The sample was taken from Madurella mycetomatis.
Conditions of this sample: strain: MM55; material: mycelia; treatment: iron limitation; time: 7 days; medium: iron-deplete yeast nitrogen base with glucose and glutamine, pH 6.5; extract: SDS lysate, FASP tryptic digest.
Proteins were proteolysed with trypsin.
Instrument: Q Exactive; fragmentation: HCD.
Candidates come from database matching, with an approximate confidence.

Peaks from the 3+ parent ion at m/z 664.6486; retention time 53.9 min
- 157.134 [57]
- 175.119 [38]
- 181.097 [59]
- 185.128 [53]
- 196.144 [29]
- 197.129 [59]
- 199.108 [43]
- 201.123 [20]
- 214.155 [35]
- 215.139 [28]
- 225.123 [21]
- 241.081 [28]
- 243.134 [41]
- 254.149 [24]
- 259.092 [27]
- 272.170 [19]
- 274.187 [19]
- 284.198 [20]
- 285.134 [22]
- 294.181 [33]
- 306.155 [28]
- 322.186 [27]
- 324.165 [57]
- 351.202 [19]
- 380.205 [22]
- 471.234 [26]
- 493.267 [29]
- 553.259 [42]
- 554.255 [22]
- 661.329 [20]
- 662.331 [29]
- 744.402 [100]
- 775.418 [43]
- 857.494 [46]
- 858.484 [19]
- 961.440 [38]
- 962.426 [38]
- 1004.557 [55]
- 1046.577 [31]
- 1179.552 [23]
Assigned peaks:
m/z 661.33: y5+
m/z 961.44: y8+ +GEN
m/z 1179.55: y10+ +AF
m/z 225.12: b2-NH3+
m/z 553.26: b5-H2O+
m/z 554.26: b5-NH3+
m/z 214.16: a2+
Assignment: QLEEAIEAFGENHEFTK [0.60]
Neutral mass: 1990.924 Da